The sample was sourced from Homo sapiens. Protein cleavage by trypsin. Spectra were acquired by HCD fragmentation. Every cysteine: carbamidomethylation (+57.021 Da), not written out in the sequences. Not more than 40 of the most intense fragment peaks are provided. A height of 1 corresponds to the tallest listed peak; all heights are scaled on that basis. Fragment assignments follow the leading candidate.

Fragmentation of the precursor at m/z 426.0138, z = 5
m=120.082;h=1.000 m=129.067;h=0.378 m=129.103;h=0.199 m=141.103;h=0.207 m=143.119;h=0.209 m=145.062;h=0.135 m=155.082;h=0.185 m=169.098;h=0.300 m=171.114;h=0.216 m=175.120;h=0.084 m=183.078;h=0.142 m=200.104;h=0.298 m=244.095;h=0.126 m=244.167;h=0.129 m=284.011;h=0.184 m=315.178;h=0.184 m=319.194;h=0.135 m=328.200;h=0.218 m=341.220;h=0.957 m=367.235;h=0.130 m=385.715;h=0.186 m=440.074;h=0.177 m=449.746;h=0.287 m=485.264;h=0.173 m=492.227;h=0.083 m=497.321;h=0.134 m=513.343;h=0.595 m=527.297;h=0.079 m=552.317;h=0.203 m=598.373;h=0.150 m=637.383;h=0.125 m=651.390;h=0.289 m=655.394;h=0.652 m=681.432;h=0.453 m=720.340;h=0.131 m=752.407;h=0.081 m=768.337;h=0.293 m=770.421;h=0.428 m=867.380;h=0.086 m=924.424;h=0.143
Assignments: 244.17 (y2), 341.22 (y3), 171.11 (y3(2+)), 497.32 (y4), 598.37 (y5), 655.39 (y6), 328.20 (y6(2+)), 770.42 (y7), 385.72 (y7(2+)), 449.75 (y9(2+)), 485.26 (y10(2+)), 129.10 (y1-H2O), 637.38 (y6-H2O), 319.19 (y6-H2O(2+)), 752.41 (y7-H2O), 768.34 (b7-H2O), 924.42 (b9-H2O), 129.07 (internal-AG), 145.06 (internal-GS), 200.10 (internal-QA), 244.10 (internal-GAD), 315.18 (internal-GTR), 120.08 (immonium F)
Peptide: FGTDHVEVGSQAGADGTRPPK 90%
Modifications: none
Chemical formula: C90H140N28O32
Monoisotopic mass: 2125.0188 Da
Mass error: +6.5 ppm
Intensity explained: 65%
Species: Homo sapiens
Neutral mass: 2125.033 Da
Stretches of unproven order: F1-Q11, G13-A14, P20-K21